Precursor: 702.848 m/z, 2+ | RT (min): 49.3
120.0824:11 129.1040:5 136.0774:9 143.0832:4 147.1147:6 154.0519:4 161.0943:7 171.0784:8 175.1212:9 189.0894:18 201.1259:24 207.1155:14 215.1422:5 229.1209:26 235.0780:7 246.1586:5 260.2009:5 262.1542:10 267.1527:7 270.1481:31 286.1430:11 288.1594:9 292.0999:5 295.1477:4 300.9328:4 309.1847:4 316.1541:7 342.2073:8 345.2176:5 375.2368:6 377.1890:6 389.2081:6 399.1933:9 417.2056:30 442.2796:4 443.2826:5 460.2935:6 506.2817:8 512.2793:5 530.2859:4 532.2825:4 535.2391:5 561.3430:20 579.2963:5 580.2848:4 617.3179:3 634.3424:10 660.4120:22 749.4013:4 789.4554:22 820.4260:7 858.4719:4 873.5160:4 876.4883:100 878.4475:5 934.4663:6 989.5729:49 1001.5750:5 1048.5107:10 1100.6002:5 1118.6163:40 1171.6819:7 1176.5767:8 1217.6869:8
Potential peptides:
1. DLGANNWQMISR (tentative)
2. DLGANNWQMLSR (tentative)
The I/L forms fit the peaks equally well.
Observed mass: 1403.681 Da
Fragment assignments, assuming the first:
120.0824 11 none
129.1040 5 none
136.0774 9 none
143.0832 4 none
147.1147 6 none
154.0519 4 none
161.0943 7 none
171.0784 8 none
175.1212 9 y1
189.0894 18 none
201.1259 24 a2
207.1155 14 none
215.1422 5 none
229.1209 26 b2
235.0780 7 none
246.1586 5 none
260.2009 5 none
262.1542 10 y2
267.1527 7 none
270.1481 31 none
286.1430 11 b3
288.1594 9 none
292.0999 5 none
295.1477 4 none
300.9328 4 none
309.1847 4 none
316.1541 7 none
342.2073 8 none
345.2176 5 none
375.2368 6 y3
377.1890 6 none
389.2081 6 none
399.1933 9 none
417.2056 30 none
442.2796 4 none
443.2826 5 none
460.2935 6 none
506.2817 8 y4
512.2793 5 none
530.2859 4 none
532.2825 4 none
535.2391 5 none
561.3430 20 none
579.2963 5 none
580.2848 4 none
617.3179 3 y5-NH3
634.3424 10 y5
660.4120 22 none
749.4013 4 none
789.4554 22 none
820.4260 7 y6
858.4719 4 none
873.5160 4 none
876.4883 100 none
878.4475 5 none
934.4663 6 y7
989.5729 49 none
1001.5750 5 none
1048.5107 10 y8
1100.6002 5 none
1118.6163 40 none
1171.6819 7 none
1176.5767 8 y10
1217.6869 8 none
Probable second peptide in the scan: TSVEISEVTTLAR, charge 2, m/z 703.39; its peaks: b2 189.0894, y2 246.1586, b3 288.1594, b4 417.2056, y4 460.2935, b5 530.2859, y5 561.3430, y6 660.4120, y7 789.4554, y8 876.4883, y9 989.5729, y10 1118.6163, y11 1217.6869

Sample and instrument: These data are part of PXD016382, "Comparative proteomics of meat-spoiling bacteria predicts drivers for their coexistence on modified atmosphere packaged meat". The sample: material: bacterial cells; medium: meat simulation medium; time: exponential growth phase. Digestion protease: trypsin. The fragmentation method was HCD, and the measurements were made on Q Exactive HF-X.